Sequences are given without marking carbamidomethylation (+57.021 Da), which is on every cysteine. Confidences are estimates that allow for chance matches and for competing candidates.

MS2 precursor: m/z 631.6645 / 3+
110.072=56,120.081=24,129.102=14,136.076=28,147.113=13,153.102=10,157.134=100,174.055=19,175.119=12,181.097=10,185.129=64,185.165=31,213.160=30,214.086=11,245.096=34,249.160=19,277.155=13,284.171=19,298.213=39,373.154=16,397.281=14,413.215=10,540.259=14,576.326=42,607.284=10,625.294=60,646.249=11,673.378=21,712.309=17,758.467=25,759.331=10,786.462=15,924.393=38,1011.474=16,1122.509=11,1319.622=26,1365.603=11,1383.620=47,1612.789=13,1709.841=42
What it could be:
  ALIVIPM[Oxidation]QSGEIPDEHK, 99%
Modifications: oxidation on M7
Calculated monoisotopic mass: 1891.9713 Da
Backbone bonds with an ion: 9 of 16
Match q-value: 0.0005
Residues whose order the peaks leave open: A1-L2, P6-Q8, S9-I12, P13-D14
Ions assigned:
110.07 → imm H
129.10 → y1-H2O
147.11 → y1
157.13 → a2
185.13 → b2
185.17 → internal IV-CO
213.16 → internal IV
245.10 → internal PM[Oxidation]
284.17 → y2
298.21 → b3
373.15 → internal PM[Oxidation]Q
397.28 → b4
413.22 → y3
607.28 → y5-H2O
625.29 → y5
646.25 → internal PM[Oxidation]QSGE
1011.47 → y9
1122.51 → y10-NH3
1319.62 → y12-CH4SO
1365.60 → y12-H2O
1383.62 → y12

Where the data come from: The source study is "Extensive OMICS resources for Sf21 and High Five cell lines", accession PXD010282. The study's record names Spodoptera frugiperda and Trichoplusia ni. The sample: strain: Sf21; material: cells; extract: tryptic peptides, high pH reversed-phase prefractionated; method: MaxQuant Andromeda peak list, HCD FTMS. The protease here was trypsin. Fragments with a clear isotope pattern were recalculated as singly charged ions.